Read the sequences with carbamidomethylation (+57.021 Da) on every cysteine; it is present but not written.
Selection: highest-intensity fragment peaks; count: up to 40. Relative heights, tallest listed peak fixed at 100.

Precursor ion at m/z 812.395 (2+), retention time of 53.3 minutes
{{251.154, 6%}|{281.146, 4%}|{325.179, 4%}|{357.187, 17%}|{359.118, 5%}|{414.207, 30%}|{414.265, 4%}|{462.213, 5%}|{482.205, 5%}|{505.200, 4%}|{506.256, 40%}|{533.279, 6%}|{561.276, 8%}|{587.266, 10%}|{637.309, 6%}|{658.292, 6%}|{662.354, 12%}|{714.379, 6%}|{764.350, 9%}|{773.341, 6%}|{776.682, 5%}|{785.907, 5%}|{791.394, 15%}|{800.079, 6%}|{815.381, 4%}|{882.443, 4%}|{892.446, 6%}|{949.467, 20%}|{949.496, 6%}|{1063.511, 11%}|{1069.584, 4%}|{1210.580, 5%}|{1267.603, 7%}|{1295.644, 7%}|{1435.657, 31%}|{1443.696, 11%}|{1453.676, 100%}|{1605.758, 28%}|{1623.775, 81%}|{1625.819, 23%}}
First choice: AVWGFNGTERPGAVY (high, 99%)
PTMs: none | Chemical formula: C75H106N20O21 | Calculated mass: 1622.7841 Da | Explained intensity: 70% | Cleavages seen: 10 of 14 | Measured neutral mass: 1622.775 Da | Cleavage: one end was not made by the enzyme | Order not shown by the fragments: A1-V2, P11-A13, V14-Y15
Ion assignments: 1453.68 -> y13; 1623.78 -> parent; 506.26 -> y5; 1435.66 -> y13-H2O; 414.21 -> b4; 949.47 -> y9; 357.19 -> b3; 791.39 -> y7; 662.35 -> y6; 1063.51 -> y10; 561.28 -> b5; 1267.60 -> y12; 658.29 -> b6-NH3; 892.45 -> y8; 533.28 -> a5; 1210.58 -> y11; 815.38 -> b8-H2O; 281.15 -> y2

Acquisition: Digestion was done with trypsin.